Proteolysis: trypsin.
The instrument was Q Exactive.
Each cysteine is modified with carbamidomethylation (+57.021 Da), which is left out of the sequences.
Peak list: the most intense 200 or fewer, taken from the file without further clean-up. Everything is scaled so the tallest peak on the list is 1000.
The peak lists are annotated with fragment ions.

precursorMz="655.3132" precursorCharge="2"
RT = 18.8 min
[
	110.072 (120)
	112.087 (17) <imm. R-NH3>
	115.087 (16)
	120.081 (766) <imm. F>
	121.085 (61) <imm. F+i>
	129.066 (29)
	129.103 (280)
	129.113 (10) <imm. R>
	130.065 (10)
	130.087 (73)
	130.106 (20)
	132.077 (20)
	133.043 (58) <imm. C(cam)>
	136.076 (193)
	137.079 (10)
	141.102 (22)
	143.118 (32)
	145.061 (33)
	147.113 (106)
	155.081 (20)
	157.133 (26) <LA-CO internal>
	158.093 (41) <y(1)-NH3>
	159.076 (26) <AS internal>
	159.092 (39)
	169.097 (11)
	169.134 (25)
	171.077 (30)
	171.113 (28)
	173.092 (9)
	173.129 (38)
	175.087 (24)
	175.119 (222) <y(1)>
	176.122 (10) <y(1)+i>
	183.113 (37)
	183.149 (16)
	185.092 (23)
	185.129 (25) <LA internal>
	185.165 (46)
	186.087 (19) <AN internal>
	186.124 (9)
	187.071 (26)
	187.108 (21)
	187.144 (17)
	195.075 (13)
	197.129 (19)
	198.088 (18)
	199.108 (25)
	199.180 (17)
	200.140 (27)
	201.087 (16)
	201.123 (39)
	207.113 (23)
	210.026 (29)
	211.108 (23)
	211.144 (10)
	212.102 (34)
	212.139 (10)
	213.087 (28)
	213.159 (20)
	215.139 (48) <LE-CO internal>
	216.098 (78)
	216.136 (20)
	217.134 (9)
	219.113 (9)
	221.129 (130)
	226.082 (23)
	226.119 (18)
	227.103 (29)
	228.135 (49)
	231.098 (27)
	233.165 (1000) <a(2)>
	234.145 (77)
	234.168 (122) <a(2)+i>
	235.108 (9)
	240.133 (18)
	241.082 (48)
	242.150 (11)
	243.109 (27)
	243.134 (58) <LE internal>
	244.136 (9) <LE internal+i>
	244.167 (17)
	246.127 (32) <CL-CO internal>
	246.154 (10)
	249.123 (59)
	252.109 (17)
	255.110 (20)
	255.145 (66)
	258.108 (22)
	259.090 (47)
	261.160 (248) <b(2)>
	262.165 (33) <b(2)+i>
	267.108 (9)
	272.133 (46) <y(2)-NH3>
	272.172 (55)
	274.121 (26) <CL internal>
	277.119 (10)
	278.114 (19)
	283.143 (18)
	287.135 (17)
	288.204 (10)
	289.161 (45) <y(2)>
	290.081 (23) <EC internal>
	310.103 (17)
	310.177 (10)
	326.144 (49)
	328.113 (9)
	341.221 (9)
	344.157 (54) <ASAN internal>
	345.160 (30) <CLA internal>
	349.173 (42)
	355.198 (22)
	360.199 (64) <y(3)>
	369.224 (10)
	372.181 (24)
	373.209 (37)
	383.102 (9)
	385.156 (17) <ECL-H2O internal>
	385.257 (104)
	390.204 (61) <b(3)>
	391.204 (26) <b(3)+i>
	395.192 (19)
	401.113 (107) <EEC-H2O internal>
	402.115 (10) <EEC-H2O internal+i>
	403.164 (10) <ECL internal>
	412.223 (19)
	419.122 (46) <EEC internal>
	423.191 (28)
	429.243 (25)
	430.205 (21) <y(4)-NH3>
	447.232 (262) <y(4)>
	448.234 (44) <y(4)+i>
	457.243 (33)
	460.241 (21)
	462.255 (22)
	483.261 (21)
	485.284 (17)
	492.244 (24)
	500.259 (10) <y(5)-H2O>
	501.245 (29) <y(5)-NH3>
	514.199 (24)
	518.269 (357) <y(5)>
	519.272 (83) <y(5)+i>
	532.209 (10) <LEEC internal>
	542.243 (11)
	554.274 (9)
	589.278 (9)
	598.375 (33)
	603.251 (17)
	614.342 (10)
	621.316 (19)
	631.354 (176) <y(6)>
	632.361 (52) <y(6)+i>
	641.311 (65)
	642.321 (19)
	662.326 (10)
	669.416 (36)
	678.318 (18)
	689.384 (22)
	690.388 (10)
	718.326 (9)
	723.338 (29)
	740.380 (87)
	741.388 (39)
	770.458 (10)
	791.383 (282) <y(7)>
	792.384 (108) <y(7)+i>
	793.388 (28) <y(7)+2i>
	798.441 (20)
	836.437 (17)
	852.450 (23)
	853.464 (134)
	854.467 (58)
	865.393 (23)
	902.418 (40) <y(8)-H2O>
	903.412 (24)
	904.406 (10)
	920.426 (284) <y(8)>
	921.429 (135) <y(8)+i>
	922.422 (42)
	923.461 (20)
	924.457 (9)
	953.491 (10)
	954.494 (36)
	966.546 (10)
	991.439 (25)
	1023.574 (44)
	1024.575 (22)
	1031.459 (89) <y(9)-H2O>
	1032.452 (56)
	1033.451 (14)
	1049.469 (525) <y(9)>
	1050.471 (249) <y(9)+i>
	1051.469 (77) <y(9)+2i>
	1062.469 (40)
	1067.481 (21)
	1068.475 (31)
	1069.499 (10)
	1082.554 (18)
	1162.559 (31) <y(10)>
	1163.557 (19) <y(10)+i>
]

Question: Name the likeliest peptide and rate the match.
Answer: FLEECLASANR (0.99)